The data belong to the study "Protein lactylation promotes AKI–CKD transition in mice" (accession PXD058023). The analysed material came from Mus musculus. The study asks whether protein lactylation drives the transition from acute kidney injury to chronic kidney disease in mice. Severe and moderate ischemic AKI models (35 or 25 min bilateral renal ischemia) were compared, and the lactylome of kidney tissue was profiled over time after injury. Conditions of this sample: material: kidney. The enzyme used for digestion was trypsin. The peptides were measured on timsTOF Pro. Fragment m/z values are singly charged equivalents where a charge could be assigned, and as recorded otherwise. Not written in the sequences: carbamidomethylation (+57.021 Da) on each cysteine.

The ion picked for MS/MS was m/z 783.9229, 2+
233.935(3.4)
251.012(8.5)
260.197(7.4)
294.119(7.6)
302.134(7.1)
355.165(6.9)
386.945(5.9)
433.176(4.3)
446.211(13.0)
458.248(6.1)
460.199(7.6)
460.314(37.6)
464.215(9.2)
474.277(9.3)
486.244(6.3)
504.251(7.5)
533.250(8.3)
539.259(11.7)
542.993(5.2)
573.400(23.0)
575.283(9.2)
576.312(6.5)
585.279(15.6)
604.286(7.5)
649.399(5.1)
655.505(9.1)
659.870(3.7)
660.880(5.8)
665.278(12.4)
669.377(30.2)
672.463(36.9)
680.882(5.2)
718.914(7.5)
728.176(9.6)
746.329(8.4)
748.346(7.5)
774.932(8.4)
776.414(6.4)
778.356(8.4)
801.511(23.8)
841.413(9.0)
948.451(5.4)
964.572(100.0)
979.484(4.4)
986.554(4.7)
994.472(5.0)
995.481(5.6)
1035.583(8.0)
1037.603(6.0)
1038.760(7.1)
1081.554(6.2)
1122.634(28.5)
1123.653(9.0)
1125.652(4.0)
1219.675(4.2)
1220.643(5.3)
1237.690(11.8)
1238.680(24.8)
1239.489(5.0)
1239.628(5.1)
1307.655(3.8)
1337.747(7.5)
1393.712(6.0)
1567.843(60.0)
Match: MVVDSAYEVIK[+72.0211]LK
Estimated probability: 75%
Neutral mass: 1565.831 Da
Fragment annotation:
y2 +LK	260.197
y3 +K[+72.0211]	460.314
y4 +I	573.400
y5 +V	672.463
y6 +E	801.511
y7 +Y	964.572
y9 +SA	1122.634
y10 +D	1237.690
b9	994.472
b11 +IK[+72.0211]	1307.655
y7-NH3 2+	474.277
y10-H2O	1219.675
y10-NH3	1220.643
y11-H2O 2+	659.870
b6-H2O	585.279
b7-H2O	748.346
precursor-H2O 2+	774.932
int VDS	302.134
b9 13C	995.481